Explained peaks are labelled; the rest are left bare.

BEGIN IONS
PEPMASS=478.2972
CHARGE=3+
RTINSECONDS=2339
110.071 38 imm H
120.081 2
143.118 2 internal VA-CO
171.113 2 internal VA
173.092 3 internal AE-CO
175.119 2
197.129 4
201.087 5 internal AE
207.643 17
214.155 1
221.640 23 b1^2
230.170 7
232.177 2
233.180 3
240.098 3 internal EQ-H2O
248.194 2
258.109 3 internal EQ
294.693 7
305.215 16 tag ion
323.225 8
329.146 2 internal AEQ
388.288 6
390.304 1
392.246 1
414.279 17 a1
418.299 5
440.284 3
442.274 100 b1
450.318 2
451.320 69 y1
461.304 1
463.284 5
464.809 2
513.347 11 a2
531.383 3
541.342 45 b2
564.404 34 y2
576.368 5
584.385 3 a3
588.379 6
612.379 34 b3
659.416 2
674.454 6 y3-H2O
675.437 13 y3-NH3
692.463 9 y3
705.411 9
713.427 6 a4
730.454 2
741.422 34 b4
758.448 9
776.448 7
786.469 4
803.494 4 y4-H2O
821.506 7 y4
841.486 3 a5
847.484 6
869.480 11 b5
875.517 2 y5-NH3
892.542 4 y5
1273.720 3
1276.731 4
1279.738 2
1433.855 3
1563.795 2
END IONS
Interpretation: (tmtpro)-HVAEQLK(tmtpro) - 0.99
Mods: a TMTpro tag on the N-terminus and a TMTpro tag on K7
Monoisotopic mass: 1431.8695 Da
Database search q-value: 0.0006
From protein: Adenylate cyclase type 9 (Adcy9, M0R5U4)
Protein positions: 1059-1065
Taxon: Rattus norvegicus
Precursor neutral mass: 1431.870 Da
Order taken from the database: none

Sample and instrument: Derived from Rattus norvegicus. Recorded for this sample: material: hippocampus; time: young adult (8 weeks old at start); tmt mix: ethanol gavage and water gavage rats; fraction: 3. Proteins were cut into peptides with trypsin. Instrument: Q Exactive HF.